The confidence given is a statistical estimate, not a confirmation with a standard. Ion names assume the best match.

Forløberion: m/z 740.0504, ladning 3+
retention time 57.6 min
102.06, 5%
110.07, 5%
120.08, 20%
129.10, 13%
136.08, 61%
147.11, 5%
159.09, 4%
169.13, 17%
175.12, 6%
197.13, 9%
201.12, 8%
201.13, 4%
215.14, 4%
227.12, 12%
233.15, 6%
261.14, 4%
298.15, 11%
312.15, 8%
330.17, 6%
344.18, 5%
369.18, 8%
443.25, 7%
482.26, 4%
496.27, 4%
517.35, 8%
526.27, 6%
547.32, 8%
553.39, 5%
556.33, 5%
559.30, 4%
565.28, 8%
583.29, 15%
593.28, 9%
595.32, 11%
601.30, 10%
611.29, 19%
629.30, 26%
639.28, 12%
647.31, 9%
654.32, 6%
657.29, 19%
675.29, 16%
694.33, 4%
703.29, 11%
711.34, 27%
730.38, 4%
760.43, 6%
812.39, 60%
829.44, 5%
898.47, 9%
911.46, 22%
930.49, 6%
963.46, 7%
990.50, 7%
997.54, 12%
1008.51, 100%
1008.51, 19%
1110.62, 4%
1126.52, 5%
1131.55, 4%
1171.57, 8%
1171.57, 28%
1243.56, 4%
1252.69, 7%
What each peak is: y1 = 175.12, y4 = 526.27, y5 = 654.32, y6 = 711.34, y7 = 812.39, y8 = 911.46, y9 = 1008.51, y10 = 1171.57, b2 = 201.12, b3 = 330.17, b4 = 443.25, b5 = 556.33, b7 = 760.43, y6-NH3 = 694.33, y9-H2O = 990.50, b3-H2O = 312.15, b8-H2O = 829.44, b9-H2O = 930.49, int(PV) = 197.13, int(TEL) = 344.18, Imm-E = 102.06, Imm-F = 120.08, Imm-Y = 136.08
Assignment: VTELLGFSTVYPVTGQTYSR (firm)
Mods: none
Matched intensity: 53%
Bonds covered: 13 of 19
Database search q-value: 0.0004
Neutral mass: 2217.129 Da

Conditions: The protein sample was treated with trypsin for digestion.